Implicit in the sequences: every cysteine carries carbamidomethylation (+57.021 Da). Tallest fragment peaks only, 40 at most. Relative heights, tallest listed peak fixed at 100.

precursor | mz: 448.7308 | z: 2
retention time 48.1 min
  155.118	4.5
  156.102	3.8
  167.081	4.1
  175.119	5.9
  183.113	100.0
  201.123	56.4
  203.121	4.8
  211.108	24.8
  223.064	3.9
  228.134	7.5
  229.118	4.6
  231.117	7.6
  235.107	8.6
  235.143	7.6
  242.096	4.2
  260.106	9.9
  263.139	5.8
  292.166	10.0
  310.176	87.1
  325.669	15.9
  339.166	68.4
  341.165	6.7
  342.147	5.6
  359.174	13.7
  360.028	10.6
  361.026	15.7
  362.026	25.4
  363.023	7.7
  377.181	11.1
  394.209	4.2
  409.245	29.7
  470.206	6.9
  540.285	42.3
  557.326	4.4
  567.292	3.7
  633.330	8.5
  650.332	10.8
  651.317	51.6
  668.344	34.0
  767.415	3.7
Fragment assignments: 310.176: y2, 409.245: y3, 540.285: y4, 668.344: y5, 767.415: y6, 229.118: b2, 292.166: y2-H2O, 651.317: y5-NH3, 211.108: b2-H2O, 339.166: b3-H2O, 470.206: b4-H2O, 201.123: a2, 203.121: internal MV-CO, 228.134: internal VQ, 231.117: internal MV, 235.143: internal VY-CO, 260.106: internal QM, 263.139: internal VY, 359.174: internal VQM
Best hit: EVQMVYK
Conf.: 99%
Modifications: none; Elemental formula: C40H65N9O12S; Theoretical neutral mass: 895.4473 Da; Matched intensity: 64%; Bonds covered: 5 of 6; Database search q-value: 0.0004; From protein: DNA-directed RNA polymerase subunit beta' (rpoC, O67763); Observed mass: 895.447 Da; Residues the ladder does not order: Y6-K7

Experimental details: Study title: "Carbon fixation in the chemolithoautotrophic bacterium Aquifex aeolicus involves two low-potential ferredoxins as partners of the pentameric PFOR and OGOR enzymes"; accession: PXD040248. Sample organism: Aquifex aeolicus. Sample details: strain: VF5; material: cells; medium: SME mineral medium with thiosulfate under H2/CO2; time: late exponential phase; extract: total protein extract (5% SDS), S-Trap digestion. The digest was prepared with trypsin. Mass spectrometer Q Exactive, fragmentation HCD.